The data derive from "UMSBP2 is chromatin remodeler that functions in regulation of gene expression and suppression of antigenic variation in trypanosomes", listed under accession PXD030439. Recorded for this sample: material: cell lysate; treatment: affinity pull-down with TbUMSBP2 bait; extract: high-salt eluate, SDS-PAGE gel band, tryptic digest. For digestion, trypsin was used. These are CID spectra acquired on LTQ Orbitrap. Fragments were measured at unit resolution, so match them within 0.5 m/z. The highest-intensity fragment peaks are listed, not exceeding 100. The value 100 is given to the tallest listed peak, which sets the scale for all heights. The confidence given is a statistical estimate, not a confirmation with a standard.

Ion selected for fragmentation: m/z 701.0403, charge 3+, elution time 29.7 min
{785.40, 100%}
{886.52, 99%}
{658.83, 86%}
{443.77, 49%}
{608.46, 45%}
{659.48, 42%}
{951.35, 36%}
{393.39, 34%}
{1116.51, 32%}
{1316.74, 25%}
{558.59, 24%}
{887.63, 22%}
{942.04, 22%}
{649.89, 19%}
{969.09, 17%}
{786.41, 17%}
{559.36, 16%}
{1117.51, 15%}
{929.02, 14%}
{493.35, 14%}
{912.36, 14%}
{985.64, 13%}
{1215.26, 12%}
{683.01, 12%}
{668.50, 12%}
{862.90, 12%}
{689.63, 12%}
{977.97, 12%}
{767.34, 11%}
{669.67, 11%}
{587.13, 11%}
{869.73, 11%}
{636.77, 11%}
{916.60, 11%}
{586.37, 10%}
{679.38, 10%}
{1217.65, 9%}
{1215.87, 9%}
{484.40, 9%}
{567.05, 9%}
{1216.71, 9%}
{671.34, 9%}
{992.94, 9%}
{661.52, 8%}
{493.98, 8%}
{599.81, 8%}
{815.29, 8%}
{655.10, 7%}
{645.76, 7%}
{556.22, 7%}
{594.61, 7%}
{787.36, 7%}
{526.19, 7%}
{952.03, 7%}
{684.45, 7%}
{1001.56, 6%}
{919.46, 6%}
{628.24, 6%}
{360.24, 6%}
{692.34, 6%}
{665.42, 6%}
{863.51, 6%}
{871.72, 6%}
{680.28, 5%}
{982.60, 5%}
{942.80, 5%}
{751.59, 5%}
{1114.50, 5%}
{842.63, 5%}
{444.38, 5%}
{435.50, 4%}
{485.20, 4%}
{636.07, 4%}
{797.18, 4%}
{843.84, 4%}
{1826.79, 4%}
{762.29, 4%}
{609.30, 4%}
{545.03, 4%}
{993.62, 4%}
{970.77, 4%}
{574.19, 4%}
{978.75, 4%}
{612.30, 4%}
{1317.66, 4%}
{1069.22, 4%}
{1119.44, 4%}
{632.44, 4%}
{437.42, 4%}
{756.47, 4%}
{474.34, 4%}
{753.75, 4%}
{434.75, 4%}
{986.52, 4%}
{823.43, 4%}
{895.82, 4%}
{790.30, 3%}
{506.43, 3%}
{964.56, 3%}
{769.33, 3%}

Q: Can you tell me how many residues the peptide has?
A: 19 residues in total.

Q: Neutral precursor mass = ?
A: 2100.099 Da, where the mass equals 3 times (m/z − 1.00728).

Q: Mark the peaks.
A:
  360.24 y3 +NVK
  785.40 y7
  393.39 y7^2+
  886.52 y8 +T
  443.77 y8^2+
  985.64 y9 +V
  493.35 y9^2+
  567.05 y10^2+ +F
  869.73 y16^2+
  951.35 y17^2+ +Y
  1001.56 y18^2+ +T
  912.36 b8
  1116.51 b10 +GF
  608.46 b11^2+ +V
  1316.74 b12 +T
  658.83 b12^2+
  977.97 b18^2+
  556.22 y5-H2O
  671.34 y6-NH3
  767.34 y7-H2O
  484.40 y9-H2O^2+
  586.37 y11-H2O^2+
  942.04 y17-H2O^2+
  823.43 b7-H2O
  649.89 b12-H2O^2+
  969.09 b18-H2O^2+
  558.59 b10^2+ or y10-NH3^2+
  862.90 b16-NH3^2+ or b16-H2O^2+
  992.94 y18-NH3^2+ or y18-H2O^2+
  786.41 y7 13C
  887.63 y8 13C
  986.52 y9 13C
  1117.51 b10 13C
  1317.66 b12 13C

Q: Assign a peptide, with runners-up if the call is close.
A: VTYYKGEAGFVTPNTLNVK
Probability correct: 0.99

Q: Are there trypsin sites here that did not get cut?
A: It contains 1, located after K5.

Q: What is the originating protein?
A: Dihydrolipoyl dehydrogenase (Q04933), residues 117 to 135.